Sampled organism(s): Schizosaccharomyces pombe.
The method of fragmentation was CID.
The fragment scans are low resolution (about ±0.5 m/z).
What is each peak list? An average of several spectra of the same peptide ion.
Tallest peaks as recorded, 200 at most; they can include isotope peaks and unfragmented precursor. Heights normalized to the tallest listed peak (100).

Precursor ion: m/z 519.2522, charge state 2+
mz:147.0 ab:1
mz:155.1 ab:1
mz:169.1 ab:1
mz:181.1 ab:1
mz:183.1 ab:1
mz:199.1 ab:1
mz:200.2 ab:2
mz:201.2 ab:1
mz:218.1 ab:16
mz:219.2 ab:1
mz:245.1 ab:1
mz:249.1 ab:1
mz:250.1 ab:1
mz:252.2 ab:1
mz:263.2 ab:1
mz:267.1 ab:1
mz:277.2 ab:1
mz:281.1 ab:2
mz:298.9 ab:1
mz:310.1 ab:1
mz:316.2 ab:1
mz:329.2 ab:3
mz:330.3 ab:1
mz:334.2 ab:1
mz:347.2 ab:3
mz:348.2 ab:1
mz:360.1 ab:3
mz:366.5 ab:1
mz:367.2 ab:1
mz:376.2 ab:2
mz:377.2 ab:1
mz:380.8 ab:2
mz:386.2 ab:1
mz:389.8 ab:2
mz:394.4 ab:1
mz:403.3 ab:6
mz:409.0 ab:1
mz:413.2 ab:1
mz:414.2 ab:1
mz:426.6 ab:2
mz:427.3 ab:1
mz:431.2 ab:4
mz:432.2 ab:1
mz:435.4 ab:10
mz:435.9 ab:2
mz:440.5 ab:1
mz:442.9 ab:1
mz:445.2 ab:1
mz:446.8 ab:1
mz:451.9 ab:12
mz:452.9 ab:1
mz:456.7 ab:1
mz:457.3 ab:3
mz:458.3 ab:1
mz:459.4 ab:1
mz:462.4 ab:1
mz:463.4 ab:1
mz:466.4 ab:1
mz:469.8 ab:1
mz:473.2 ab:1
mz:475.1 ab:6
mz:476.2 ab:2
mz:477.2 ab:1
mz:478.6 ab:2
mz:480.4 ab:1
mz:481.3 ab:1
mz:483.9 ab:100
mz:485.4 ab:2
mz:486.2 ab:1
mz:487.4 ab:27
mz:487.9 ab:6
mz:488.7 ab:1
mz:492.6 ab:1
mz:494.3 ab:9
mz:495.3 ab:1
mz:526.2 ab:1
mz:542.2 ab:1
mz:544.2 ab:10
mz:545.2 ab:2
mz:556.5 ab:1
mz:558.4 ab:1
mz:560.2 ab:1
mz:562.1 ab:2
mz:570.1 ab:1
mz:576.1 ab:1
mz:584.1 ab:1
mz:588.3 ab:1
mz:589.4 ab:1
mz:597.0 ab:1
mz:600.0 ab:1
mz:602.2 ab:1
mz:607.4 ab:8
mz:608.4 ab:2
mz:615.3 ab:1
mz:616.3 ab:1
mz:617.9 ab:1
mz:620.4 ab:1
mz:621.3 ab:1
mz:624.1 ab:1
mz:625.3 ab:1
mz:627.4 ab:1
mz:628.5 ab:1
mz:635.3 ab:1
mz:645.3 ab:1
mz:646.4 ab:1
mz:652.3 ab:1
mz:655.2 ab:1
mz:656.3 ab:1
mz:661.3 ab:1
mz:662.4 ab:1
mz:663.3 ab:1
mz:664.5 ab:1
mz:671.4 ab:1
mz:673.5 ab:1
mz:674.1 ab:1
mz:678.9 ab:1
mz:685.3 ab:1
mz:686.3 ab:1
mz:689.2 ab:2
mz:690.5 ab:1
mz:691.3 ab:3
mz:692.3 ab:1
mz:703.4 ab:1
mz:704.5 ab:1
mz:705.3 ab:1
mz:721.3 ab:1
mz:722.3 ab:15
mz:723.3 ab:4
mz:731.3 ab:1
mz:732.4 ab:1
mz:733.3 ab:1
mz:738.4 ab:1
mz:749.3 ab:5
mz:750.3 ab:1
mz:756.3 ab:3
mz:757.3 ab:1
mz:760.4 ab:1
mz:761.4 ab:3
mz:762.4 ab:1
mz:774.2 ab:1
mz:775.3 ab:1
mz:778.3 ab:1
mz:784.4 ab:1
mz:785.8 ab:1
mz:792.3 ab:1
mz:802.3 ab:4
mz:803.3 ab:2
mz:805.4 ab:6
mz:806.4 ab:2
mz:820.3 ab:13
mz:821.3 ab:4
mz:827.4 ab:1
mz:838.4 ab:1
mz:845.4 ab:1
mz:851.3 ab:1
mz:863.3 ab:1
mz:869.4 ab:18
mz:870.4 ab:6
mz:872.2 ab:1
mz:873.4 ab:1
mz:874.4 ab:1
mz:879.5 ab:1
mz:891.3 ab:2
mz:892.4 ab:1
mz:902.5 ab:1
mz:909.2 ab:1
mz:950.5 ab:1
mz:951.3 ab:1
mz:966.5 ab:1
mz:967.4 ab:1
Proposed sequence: APM[Oxidation]DLFEAK
Conf.: 0.99
Lower-ranked matches: none found
Modified residues: oxidation on M3; Formula: C46H72N10O15S; Matched intensity: 56%; Backbone bonds with an ion: 7 of 8; Protein: Heat shock protein 90 homolog (swo1, P41887)
Explained peaks:
- y8^2+, 483.9
- y7, 869.4
- y2, 218.1
- y6, 722.3
- b7, 820.3
- b5, 544.2
- y7^2+, 435.4
- y4, 494.3
- y5, 607.4
- y7 iso1, 870.4
- b7-H2O, 802.3
- b7 iso1, 821.3
- y6 iso1, 723.3
- b4, 431.2
- y3-H2O, 329.2
- b6, 691.3
- y3, 347.2
- b5 iso1, 545.2
- y2-H2O, 200.2
- y5 iso1, 608.4
- b7-H2O iso1, 803.3
- y4 iso1, 495.3
- b6 iso1, 692.3
- b4 iso1, 432.2